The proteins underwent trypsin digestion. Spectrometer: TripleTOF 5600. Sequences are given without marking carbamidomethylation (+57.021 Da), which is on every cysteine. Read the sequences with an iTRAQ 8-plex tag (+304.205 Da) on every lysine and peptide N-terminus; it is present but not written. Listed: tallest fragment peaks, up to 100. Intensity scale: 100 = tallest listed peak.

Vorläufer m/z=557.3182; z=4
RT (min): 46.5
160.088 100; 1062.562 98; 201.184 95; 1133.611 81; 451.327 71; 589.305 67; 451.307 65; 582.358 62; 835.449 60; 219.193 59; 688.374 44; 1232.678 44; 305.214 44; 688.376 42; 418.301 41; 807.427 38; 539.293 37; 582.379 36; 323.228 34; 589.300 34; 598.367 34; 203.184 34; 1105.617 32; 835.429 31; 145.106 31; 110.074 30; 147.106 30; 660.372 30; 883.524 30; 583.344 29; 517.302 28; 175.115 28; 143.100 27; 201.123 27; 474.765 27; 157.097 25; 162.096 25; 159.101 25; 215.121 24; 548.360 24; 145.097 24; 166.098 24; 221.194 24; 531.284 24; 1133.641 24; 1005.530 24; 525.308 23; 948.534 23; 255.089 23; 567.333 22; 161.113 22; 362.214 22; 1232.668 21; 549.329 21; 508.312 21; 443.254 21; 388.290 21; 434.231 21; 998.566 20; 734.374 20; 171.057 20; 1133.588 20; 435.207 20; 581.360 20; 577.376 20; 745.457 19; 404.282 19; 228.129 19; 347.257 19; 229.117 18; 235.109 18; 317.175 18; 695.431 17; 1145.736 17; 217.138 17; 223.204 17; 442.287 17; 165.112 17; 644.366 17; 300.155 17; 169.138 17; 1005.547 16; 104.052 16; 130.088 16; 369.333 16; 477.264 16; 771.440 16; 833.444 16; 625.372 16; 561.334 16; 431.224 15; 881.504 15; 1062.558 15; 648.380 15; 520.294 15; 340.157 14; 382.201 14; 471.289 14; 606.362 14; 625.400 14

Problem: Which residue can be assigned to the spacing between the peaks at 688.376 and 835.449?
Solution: Measured gap 147.073 versus residue mass 147.068: a match to phenylalanine (F).

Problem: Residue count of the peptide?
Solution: 15 amino acid residues.

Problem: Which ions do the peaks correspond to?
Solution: b7 (1062.562); b8 (1133.611); y1 (451.327); b2 (589.305); y2 (582.358); b4 (835.449); b9 (1232.678); tag ion (305.214); b3 (688.376); a8 (1105.617); immonium H (110.074); a3 (660.372); b5^2 (474.765); b2-CH4SO (525.308); b5 (948.534); b7-CH4SO (998.566); y3 (695.431); internal LAD (300.155); b6 (1005.547); immonium M (104.052); b4-CH4SO (771.440); y5 (881.504)

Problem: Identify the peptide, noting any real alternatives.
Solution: HM[Oxidation]VFLGGAVLADIMK
Estimated confidence: high

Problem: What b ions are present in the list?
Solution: b2, b3, b4, b5, b6, b7, b8 and b9.

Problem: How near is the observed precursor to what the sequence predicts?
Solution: Taking 557.3204 as the calculated m/z, the error equals -4.0 ppm.